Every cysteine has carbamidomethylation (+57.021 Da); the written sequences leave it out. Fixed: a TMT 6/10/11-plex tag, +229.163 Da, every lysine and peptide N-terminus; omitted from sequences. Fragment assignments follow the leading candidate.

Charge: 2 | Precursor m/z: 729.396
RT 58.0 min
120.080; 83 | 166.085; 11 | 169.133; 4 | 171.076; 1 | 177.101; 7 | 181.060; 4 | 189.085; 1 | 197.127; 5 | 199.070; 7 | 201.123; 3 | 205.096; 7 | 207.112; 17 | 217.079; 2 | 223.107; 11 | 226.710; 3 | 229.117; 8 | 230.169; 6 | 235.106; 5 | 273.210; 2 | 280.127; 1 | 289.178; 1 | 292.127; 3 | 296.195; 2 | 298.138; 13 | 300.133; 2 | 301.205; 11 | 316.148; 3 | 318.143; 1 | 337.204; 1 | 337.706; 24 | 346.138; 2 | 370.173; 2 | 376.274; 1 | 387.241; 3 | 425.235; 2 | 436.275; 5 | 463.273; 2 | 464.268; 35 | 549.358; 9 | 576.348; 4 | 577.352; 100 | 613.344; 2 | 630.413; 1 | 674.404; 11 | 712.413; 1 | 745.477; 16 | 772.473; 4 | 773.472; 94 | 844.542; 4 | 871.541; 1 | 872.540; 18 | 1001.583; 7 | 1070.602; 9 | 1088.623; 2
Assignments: y(1)+ +F at 166.085, y(2)+ +G at 223.107, y(3)+ +F at 370.173, b(1)+ +A at 301.205, b(2)+ +Y at 464.268, b(3)+ +L at 577.352, b(4)+ +P at 674.404, b(5)+ +V at 773.472, b(6)+ +V at 872.540, b(7)+ +E at 1001.583, b(8)+ +S at 1088.623, y(2)-H2O+ at 205.096, b(8)-H2O+ at 1070.602, a(1)+ at 273.210, a(2)+ at 436.275, a(3)+ at 549.358, a(5)+ at 745.477, a(6)+ at 844.542, int PV-CO at 169.133, int ES-CO at 189.085, int PV at 197.127, int ES-H2O at 199.070, int VE-CO at 201.123, int SF-CO at 207.112, int ES at 217.079, int VE at 229.117, int SF at 235.106, int SFG at 292.127, int PVV at 296.195, int VES-H2O at 298.138, int VES at 316.148, int PVVE at 425.235, F immonium at 120.080, cleaved tag at 230.169
Top candidate: AYLPVVESFGF
Estimated probability: 99%
Mods: only the fixed ones; Molecular formula: C69[13C]4H105N12[15N]O18; Theoretical neutral mass: 1456.7805 Da; Share of listed intensity explained: 89%; Bonds covered: 10 of 10; Measured neutral mass: 1456.777 Da; Cleavage: one end was not made by the enzyme; Order not shown by the fragments: none

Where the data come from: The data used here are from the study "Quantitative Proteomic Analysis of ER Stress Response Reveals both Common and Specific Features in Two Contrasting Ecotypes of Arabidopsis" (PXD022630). The sample derives from Arabidopsis thaliana. Conditions of this sample: material: whole seedlings. Digestion was done with trypsin. Instrument: Q Exactive (fragmentation by HCD).